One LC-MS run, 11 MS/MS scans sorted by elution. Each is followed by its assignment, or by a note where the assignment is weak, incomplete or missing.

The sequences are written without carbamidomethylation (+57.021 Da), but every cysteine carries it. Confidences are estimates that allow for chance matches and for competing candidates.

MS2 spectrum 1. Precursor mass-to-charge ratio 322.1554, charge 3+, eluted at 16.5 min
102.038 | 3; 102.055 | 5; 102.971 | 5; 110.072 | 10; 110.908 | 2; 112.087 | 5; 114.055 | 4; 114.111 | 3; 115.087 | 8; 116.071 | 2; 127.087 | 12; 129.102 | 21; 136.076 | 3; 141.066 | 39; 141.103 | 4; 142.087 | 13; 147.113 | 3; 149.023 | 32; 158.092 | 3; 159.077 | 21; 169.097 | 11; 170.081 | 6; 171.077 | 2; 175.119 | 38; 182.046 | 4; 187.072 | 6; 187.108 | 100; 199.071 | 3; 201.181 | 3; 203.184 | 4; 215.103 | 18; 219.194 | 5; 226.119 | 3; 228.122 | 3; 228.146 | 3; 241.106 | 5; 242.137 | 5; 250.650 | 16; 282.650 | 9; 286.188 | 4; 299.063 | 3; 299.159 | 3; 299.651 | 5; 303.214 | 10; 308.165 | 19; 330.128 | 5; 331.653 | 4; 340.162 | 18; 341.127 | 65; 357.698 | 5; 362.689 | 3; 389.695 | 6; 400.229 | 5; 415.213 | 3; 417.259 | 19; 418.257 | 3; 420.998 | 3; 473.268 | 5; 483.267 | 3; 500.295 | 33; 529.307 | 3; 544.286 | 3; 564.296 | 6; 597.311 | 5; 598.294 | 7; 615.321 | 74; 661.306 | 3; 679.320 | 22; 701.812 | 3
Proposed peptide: ADVDM(+15.99)NKR
Estimated confidence: very high, 99%
Explained intensity: 42% | Stretches of unproven order: A1-D2
Labelled peaks:
- 112.087: R-NH3 immonium
- 158.092: y1-NH3
- 159.077: a2
- 175.119: y1
- 187.072: b2
- 250.650: y4-CH4SO++
- 282.650: y4++
- 286.188: y2-NH3
- 303.214: y2
- 308.165: y5-CH4SO++
- 330.128: int DVD
- 331.653: y5-NH3++
- 340.162: y5++
- 357.698: y6-CH4SO++
- 389.695: y6++
- 400.229: y3-NH3
- 417.259: y3
- 500.295: y4-CH4SO
- 564.296: y4
- 615.321: y5-CH4SO
- 661.306: y5-H2O
- 679.320: y5

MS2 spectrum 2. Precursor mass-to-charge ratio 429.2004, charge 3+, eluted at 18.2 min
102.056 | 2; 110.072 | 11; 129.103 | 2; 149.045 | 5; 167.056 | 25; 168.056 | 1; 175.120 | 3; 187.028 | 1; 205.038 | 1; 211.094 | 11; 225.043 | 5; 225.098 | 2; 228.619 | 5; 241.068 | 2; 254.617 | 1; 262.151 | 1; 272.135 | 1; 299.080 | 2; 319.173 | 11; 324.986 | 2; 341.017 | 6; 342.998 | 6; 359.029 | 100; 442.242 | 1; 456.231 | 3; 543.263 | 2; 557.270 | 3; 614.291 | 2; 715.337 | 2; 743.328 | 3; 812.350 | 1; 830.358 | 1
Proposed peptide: LGRDDGESHGSR
Estimated confidence: very high, 99%
Explained intensity: 23% | Stretches of unproven order: L1-D4
Labelled peaks:
- 102.056: E immonium
- 110.072: H immonium
- 175.120: y1
- 228.619: y4++
- 262.151: y2
- 272.135: y5++
- 319.173: y3
- 442.242: b4
- 456.231: y4
- 543.263: y5
- 557.270: b5
- 614.291: b6
- 715.337: a7
- 743.328: b7
- 812.350: b8-H2O
- 830.358: b8

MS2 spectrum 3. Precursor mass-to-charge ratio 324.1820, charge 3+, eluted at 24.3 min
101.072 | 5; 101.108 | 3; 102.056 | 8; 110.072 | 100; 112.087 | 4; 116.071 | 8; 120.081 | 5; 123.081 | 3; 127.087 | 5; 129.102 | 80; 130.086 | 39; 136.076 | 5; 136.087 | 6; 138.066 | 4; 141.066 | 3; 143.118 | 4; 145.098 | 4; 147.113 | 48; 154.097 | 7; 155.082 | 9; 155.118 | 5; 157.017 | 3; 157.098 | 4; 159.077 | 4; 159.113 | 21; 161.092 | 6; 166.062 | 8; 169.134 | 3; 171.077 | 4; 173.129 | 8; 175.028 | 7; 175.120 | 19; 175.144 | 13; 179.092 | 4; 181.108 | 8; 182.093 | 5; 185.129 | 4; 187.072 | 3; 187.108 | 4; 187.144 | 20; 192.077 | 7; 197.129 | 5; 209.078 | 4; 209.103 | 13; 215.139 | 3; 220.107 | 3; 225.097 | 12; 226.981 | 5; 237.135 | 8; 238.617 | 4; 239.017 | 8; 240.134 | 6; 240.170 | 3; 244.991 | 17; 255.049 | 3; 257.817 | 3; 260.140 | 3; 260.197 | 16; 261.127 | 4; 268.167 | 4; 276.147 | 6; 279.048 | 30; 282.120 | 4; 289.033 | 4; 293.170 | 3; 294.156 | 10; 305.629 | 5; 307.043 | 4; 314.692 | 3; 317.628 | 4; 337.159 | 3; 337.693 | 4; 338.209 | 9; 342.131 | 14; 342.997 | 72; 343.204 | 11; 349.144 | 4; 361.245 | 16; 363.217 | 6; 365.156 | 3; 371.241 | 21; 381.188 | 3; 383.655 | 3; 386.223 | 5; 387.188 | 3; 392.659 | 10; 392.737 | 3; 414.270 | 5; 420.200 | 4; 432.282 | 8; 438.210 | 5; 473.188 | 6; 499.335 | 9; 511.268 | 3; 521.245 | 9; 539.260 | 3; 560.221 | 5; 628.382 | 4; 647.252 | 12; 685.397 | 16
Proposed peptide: GVHSGTATLK
Estimated confidence: very high, 99%
Explained intensity: 38% | Stretches of unproven order: G1-V2
Labelled peaks:
- 101.108: K immonium
- 110.072: H immonium
- 129.102: a2
- 130.086: y1-NH3
- 147.113: y1
- 157.098: b2
- 182.093: b4-H2O++
- 260.197: y2
- 261.127: b6-H2O++
- 276.147: b3-H2O
- 282.120: int HSG
- 294.156: b3
- 361.245: y3
- 381.188: b4
- 414.270: y4-H2O
- 420.200: b5-H2O
- 432.282: y4
- 438.210: b5
- 521.245: b6-H2O
- 539.260: b6

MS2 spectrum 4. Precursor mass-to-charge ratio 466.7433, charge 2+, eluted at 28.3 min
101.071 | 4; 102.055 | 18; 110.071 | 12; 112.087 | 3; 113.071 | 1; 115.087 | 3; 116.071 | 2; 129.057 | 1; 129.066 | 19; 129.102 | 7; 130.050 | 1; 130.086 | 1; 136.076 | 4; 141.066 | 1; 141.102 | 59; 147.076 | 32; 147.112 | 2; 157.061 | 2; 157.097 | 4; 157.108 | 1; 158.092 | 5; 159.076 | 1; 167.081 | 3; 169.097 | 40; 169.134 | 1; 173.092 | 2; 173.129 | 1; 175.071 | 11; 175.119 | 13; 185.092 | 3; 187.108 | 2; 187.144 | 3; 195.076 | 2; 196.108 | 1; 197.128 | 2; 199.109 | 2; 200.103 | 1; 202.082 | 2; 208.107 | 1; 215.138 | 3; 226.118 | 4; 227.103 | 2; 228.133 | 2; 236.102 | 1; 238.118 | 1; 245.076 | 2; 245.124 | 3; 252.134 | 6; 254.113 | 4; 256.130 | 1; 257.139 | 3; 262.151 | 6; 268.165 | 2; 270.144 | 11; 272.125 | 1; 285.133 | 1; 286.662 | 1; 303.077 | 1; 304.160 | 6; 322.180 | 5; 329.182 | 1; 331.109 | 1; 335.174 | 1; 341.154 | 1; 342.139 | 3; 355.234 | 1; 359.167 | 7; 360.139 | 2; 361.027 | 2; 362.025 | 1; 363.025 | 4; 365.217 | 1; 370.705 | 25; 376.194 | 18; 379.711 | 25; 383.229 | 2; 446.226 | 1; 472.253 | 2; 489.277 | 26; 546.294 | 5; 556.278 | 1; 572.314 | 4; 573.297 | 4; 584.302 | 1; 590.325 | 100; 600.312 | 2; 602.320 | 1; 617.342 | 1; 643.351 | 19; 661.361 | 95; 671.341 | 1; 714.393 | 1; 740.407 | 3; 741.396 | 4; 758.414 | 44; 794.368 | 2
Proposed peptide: QVDKTGER
Estimated confidence: low, 55%
Labelled peaks:
- 101.071: a1
- 102.055: E immonium
- 112.087: R-NH3 immonium
- 157.108: y1-H2O
- 158.092: y1-NH3
- 175.119: y1
- 228.133: b2
- 286.662: y5-H2O++
- 304.160: y2
- 573.297: y5-NH3
- 590.325: y5

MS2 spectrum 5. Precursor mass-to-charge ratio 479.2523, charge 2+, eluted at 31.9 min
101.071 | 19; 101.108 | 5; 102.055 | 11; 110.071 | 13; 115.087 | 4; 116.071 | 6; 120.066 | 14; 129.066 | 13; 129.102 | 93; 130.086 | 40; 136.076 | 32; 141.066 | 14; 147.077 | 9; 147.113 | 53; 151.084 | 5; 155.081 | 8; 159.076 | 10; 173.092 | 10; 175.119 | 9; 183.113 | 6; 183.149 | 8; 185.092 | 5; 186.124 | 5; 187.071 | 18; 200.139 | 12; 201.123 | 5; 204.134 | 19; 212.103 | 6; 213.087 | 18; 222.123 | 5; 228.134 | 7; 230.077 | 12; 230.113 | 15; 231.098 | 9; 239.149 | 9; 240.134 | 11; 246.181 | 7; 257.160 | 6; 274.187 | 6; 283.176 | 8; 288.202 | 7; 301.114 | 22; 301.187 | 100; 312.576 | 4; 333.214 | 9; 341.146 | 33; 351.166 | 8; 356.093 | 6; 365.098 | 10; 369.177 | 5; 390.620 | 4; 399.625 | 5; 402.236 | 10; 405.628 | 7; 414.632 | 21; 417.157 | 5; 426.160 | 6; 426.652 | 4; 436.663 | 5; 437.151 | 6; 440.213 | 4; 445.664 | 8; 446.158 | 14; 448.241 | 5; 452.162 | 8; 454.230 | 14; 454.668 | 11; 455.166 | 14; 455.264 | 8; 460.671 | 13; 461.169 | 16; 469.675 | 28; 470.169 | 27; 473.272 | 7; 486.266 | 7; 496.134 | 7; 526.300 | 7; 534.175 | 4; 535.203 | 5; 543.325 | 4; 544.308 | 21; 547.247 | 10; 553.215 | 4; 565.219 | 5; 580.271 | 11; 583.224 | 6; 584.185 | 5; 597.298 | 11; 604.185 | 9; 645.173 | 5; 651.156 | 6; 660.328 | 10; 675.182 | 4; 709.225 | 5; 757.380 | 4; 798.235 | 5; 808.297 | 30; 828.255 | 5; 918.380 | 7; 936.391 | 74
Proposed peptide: none found

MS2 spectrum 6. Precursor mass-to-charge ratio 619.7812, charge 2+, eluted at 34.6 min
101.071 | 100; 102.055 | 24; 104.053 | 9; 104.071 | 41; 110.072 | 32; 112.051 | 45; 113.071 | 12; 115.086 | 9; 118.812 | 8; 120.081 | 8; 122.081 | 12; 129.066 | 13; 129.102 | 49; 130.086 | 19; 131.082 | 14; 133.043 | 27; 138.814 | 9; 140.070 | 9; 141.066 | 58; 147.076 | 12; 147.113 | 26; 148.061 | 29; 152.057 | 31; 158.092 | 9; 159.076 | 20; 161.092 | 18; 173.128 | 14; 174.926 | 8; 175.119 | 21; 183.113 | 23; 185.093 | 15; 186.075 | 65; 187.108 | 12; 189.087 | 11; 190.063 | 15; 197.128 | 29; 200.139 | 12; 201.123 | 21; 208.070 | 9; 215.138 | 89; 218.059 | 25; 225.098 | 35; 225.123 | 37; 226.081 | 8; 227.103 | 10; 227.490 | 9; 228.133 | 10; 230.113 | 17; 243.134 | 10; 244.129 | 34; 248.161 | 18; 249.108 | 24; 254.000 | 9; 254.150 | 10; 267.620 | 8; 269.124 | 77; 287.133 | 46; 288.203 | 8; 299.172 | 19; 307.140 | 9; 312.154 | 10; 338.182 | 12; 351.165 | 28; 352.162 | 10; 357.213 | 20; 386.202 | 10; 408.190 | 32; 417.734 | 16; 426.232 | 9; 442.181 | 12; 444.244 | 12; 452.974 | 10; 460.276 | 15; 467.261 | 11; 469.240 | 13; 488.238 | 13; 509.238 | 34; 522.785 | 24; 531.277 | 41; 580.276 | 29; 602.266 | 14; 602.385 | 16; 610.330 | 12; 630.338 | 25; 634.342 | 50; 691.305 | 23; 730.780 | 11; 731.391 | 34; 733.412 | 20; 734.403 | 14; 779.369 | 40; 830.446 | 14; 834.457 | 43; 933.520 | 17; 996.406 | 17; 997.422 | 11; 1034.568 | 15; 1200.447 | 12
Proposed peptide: ELGCAQATCTK
Estimated confidence: high, 95%
Explained intensity: 26% | Stretches of unproven order: E1-L2, G3-C4, A5-Q6
Labelled peaks:
- 101.071: Q immonium
- 102.055: a1
- 129.102: y1-H2O
- 130.086: y1-NH3
- 133.043: C(cam) immonium
- 147.113: y1
- 215.138: a2
- 225.123: b2-H2O
- 243.134: b2
- 248.161: y2
- 408.190: y3
- 442.181: b4-H2O
- 509.238: y4
- 580.276: y5
- 691.305: y6-NH3
- 779.369: y7

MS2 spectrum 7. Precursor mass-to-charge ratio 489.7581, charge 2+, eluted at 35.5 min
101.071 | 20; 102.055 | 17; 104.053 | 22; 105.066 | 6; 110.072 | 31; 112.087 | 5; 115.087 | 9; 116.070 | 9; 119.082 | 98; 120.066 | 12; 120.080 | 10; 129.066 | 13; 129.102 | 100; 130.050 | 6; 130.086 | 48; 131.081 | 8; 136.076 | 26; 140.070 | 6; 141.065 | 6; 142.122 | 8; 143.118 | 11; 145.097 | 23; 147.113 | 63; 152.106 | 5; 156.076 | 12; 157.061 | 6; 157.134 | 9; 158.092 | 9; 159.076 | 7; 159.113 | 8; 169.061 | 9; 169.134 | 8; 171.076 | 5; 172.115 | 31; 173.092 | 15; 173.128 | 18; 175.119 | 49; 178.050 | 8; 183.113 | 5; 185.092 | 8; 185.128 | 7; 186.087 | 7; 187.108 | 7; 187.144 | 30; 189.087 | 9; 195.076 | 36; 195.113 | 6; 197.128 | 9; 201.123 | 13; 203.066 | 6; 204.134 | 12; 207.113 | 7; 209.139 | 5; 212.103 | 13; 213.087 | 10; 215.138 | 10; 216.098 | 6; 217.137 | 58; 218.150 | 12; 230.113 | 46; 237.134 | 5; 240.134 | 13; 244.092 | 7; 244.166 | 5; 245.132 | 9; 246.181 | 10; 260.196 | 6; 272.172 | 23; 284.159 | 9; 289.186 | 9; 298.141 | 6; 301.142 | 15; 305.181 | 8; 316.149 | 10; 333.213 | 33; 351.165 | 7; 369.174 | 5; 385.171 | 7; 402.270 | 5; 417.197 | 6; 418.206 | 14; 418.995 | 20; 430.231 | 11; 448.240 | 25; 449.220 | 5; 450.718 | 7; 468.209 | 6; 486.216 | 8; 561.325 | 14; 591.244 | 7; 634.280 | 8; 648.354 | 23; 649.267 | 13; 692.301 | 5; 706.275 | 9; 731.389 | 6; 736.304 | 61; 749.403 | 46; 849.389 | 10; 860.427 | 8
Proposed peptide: TQTSIDSVK
Estimated confidence: very high, 99%
Explained intensity: 31% | Stretches of unproven order: T1-Q2
Labelled peaks:
- 101.071: Q immonium
- 129.102: y1-H2O
- 130.086: y1-NH3
- 147.113: y1
- 212.103: b2-H2O
- 213.087: b2-NH3
- 230.113: b2
- 246.181: y2
- 298.141: int SID-H2O
- 316.149: int SID
- 333.213: y3
- 417.197: int TSID
- 430.231: y4-H2O
- 448.240: y4
- 561.325: y5
- 648.354: y6
- 731.389: y7-H2O
- 749.403: y7
- 860.427: y8-NH3

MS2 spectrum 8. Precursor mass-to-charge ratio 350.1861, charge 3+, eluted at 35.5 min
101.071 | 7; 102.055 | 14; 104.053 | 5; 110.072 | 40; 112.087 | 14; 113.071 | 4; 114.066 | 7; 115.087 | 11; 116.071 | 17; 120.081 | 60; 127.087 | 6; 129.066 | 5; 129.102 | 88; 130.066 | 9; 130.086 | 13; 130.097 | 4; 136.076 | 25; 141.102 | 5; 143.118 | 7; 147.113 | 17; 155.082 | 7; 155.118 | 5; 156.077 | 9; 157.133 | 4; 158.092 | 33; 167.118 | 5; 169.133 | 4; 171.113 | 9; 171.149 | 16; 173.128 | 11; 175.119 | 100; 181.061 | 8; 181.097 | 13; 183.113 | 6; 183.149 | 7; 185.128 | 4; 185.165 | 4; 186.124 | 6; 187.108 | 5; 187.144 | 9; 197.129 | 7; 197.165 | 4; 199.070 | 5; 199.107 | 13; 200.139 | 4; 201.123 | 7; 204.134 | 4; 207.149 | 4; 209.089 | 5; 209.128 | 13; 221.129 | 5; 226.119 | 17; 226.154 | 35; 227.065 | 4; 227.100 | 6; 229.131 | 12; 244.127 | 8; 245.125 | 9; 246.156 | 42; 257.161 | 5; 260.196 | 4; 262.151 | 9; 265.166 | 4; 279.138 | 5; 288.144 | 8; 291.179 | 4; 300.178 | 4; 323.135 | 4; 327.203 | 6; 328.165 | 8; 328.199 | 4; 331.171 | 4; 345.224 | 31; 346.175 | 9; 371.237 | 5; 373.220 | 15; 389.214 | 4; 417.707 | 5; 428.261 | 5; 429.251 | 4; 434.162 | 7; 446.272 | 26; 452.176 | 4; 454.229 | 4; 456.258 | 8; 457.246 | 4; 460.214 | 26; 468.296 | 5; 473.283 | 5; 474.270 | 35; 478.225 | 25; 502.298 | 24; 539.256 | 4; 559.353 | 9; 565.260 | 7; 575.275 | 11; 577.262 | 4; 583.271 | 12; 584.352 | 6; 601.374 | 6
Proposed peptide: KPTFPESSR
Estimated confidence: moderate, 80%
Labelled peaks:
- 102.055: E immonium
- 112.087: R-NH3 immonium
- 120.081: F immonium
- 158.092: y1-NH3
- 175.119: y1
- 209.128: b2-NH3
- 226.154: b2
- 245.125: y2-NH3
- 262.151: y2
- 279.138: y5-H2O++
- 288.144: y5++
- 327.203: b3
- 328.165: int PTF-H2O
- 331.171: y3-H2O
- 346.175: int PTF
- 456.258: b4-H2O
- 457.246: b4-NH3
- 460.214: y4-H2O
- 474.270: b4
- 478.225: y4
- 575.275: y5

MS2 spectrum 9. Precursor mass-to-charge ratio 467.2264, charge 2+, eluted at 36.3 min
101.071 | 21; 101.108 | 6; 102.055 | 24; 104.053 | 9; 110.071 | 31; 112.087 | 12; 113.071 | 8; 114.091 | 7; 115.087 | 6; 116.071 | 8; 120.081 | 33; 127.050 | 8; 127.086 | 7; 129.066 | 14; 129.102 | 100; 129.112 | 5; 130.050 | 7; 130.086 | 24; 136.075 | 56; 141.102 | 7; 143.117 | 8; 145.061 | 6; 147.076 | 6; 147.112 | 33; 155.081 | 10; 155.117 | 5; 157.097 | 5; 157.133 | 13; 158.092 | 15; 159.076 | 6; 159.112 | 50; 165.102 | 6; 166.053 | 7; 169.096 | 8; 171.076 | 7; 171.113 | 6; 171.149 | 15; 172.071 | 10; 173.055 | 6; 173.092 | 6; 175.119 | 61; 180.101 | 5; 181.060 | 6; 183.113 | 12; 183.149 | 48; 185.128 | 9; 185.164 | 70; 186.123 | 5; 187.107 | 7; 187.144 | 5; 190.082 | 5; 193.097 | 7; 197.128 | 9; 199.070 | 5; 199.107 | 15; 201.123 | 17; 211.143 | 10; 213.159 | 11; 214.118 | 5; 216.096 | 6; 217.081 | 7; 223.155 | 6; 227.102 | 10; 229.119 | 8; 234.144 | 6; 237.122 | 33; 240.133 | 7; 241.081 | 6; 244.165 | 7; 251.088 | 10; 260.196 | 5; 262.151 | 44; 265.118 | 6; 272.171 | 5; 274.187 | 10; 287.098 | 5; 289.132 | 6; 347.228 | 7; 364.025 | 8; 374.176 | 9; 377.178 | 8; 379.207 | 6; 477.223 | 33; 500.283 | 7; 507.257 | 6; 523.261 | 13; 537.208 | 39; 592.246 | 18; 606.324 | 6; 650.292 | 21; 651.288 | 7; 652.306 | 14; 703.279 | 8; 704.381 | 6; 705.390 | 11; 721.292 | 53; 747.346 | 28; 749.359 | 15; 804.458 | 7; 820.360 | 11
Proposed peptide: SVPICDSR
Estimated confidence: high, 90%
Explained intensity: 21% | Stretches of unproven order: S1-V2
Labelled peaks:
- 112.087: R-NH3 immonium
- 129.112: R immonium
- 158.092: y1-NH3
- 159.112: a2
- 169.096: b2-H2O
- 175.119: y1
- 187.107: b2
- 262.151: y2
- 374.176: y6++
- 377.178: y3
- 537.208: y4
- 650.292: y5
- 747.346: y6

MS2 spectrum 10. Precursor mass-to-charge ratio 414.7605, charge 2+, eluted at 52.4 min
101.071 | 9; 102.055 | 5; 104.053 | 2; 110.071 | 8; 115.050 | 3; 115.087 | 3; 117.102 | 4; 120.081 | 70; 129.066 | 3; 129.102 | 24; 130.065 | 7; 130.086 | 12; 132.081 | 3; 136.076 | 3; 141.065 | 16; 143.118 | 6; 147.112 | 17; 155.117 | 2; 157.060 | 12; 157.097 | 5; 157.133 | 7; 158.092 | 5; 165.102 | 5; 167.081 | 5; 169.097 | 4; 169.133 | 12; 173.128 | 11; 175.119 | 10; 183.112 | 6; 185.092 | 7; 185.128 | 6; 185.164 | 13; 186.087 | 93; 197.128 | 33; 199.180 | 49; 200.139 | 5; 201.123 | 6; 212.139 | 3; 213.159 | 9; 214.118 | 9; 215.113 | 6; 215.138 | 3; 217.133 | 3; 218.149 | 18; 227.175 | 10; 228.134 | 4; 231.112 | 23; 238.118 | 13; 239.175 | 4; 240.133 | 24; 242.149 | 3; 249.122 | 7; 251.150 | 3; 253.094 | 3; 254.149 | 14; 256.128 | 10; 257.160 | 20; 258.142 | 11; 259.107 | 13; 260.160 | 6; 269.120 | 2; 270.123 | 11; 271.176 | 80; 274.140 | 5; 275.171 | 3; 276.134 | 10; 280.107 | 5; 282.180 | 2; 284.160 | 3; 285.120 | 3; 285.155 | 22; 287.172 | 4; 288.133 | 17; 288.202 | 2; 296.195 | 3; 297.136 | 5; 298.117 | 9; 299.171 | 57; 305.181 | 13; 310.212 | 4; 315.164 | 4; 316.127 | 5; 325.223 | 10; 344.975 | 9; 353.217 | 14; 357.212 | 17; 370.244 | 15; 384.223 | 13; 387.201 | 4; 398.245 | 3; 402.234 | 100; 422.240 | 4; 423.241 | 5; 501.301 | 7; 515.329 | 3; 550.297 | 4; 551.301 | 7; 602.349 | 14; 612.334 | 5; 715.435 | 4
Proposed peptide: LLTVPSAK
Estimated confidence: high, 90%
Explained intensity: 27% | Stretches of unproven order: none
Labelled peaks:
- 129.102: y1-H2O
- 130.086: y1-NH3
- 147.112: y1
- 199.180: a2
- 200.139: y2-H2O
- 201.123: y2-NH3
- 218.149: y2
- 227.175: b2
- 238.118: int PSA-H2O
- 242.149: y5-H2O++
- 256.128: int PSA
- 284.160: int VPS
- 287.172: y3-H2O
- 305.181: y3
- 310.212: b3-H2O
- 384.223: y4-H2O
- 402.234: y4
- 501.301: y5
- 602.349: y6
- 715.435: y7

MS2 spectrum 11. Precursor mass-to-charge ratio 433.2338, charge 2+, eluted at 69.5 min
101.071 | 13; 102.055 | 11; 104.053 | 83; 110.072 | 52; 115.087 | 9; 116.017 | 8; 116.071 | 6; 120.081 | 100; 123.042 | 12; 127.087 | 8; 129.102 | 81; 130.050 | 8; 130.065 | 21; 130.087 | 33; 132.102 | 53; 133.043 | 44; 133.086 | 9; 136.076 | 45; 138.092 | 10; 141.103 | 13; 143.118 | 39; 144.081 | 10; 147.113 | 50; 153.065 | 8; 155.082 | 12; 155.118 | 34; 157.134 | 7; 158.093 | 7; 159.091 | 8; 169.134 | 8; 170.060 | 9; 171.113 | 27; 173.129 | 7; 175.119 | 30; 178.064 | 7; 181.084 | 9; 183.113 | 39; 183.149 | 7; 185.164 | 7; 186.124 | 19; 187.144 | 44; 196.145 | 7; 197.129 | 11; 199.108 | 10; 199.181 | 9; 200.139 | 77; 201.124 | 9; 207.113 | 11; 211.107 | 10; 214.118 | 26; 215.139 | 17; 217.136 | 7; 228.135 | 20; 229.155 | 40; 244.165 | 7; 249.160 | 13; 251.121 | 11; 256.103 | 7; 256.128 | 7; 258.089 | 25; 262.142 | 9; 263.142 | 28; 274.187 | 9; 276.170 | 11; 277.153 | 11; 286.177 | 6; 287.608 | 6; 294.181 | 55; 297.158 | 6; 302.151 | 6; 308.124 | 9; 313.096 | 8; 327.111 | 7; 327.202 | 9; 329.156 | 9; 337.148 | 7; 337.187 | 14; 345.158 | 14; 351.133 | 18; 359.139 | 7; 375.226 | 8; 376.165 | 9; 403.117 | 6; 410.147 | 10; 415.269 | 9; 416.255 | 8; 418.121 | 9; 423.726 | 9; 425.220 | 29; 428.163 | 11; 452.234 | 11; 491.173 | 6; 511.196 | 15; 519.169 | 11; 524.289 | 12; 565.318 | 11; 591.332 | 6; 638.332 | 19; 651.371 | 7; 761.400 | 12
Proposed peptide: NLNVMFK
Estimated confidence: moderate, 80%
Labelled peaks:
- 104.053: M immonium
- 120.081: F immonium
- 129.102: y1-H2O
- 130.087: y1-NH3
- 147.113: y1
- 200.139: a2
- 211.107: b2-NH3
- 228.135: b2
- 276.170: y2-H2O
- 277.153: y2-NH3
- 294.181: y2
- 327.202: int LNV
- 345.158: int NVM
- 425.220: y3
- 524.289: y4
- 638.332: y5

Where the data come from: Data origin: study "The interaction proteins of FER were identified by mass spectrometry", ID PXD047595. Sample from Arabidopsis thaliana. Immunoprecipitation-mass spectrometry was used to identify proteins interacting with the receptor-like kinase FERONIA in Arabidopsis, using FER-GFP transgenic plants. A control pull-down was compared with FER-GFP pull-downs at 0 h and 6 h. Cleaved with trypsin. Mass spectrometer: Q Exactive Plus. Fragmentation method: HCD.